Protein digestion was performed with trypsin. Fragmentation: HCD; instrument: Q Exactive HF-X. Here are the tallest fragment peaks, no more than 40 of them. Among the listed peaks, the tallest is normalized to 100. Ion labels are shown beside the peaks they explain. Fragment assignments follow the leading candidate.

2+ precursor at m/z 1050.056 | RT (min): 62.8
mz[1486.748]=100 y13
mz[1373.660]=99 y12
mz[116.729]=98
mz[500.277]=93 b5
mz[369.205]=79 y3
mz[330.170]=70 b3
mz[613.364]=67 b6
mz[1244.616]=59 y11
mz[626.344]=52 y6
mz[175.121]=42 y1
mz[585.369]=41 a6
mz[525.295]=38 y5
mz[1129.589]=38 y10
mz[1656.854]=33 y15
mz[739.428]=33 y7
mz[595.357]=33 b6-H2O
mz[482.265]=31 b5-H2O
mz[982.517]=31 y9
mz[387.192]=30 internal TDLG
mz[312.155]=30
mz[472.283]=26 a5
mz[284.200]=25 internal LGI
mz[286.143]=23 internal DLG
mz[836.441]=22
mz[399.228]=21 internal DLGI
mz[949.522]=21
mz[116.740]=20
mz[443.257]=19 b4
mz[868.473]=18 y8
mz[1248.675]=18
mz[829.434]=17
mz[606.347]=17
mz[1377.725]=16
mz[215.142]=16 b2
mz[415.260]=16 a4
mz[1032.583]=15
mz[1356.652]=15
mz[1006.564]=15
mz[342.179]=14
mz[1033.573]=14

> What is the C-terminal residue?
Arginine, R.

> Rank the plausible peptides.
  LTDLGIIEDFNEITGVGHR (prob. 0.99)

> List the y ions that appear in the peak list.
y1, y3, y5, y6, y7, y8, y9, y10, y11, y12, y13 and y15.